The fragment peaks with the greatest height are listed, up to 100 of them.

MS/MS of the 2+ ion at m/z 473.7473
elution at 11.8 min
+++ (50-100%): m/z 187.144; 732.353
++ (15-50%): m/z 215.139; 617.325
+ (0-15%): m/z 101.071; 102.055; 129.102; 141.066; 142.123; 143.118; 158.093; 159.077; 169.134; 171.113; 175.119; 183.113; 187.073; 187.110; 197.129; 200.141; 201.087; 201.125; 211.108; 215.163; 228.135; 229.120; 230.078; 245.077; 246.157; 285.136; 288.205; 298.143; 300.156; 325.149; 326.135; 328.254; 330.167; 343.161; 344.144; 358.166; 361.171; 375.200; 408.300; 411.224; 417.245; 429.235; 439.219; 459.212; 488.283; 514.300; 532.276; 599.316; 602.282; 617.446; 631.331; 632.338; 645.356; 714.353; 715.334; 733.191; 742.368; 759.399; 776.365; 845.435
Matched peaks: 102.055 = imm(E) | 158.093 = y1-NH3 | 175.119 = y1 | 187.144 = a2 | 197.129 = b2-H2O | 201.087 = internal EA | 201.125 = internal LD-CO | 215.139 = b2 | 229.120 = internal LD | 245.077 = internal DE | 246.157 = y2 | 330.167 = b3 | 375.200 = y3 | 459.212 = b4 | 488.283 = y4 | 599.316 = y5-H2O | 617.325 = y5 | 715.334 = y6-NH3 | 732.353 = y6 | 845.435 = y7
Putative peptide: TLDEIEAR
Chance of being right: 99%
Chemical formula: C39H67N11O16 | Theoretical neutral mass: 945.4767 Da | Precursor mass error: +3.5 ppm | Matched intensity: 72% | Bonds covered: 7 of 7 | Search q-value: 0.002 | Protein match: Aminodeoxyfutalosine synthase (mqnE, A0A1M6J679) | Residues: 92-99 | Neutral mass: 945.480 Da | Residues whose order the peaks leave open: none

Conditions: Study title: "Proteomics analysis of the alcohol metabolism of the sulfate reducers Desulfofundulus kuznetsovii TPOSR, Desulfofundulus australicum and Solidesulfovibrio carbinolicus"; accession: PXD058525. Recorded for this sample: organism: Desulfofundulus kuznetsovii; strain: TPOSR; material: cells; genotype: wild type; treatment: electron donor: lactate (control); dose: 20 mM; time: mid-exponential phase; setting: 55 °C. Proteins were subjected to digestion with trypsin. The peptide ions were fragmented by HCD; the mass spectrometer was Orbitrap Exploris 480.